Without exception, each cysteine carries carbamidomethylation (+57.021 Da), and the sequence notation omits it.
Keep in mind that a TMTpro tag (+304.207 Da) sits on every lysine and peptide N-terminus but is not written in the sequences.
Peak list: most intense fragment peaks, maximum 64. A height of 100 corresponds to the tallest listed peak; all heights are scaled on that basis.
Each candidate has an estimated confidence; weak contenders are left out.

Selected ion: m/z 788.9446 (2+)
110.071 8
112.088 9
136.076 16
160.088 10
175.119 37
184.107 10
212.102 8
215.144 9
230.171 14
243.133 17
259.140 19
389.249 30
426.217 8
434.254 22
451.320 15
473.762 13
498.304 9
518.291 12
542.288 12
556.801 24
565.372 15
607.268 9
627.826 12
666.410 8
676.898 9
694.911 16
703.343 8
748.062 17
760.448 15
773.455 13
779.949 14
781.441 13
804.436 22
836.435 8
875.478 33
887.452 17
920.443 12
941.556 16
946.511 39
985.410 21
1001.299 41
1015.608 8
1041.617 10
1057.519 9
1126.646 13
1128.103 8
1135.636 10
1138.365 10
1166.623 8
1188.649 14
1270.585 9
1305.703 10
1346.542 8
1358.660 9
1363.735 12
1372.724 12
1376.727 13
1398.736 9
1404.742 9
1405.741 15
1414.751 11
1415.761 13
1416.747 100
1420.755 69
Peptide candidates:
1. EQLEAALELTR | 99%
Modified residues: only the fixed ones | Calculated monoisotopic mass: 1575.8793 Da | Precursor error: -2.9 ppm | Backbone bonds with an ion: 7 of 10 | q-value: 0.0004 | From protein: Pleckstrin homology domain-containing family A member 4 (PLEKHA4, Q9H4M7) | Protein positions: 393-403 | Organism: Homo sapiens
Fragment annotation: y1 175.119 | y3 389.249 | y4 518.291 | y7 773.455 | b1 434.254 | b4 804.436 | b5 875.478 | b6 946.511 | b8 1188.649 | y2-NH3 259.140 | precursor-H2O++ 779.949 | R-NH3 immonium 112.088

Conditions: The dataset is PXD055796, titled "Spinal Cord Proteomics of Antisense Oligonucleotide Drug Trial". Species sampled: Homo sapiens. Conditions of this sample: run type: fraction series; material: spinal cord tissue; extract: high-pH reversed-phase peptide fraction; fraction: 62. Enzyme used for proteolysis: trypsin. Instrument used: Orbitrap Astral. Fragmentation used: HCD.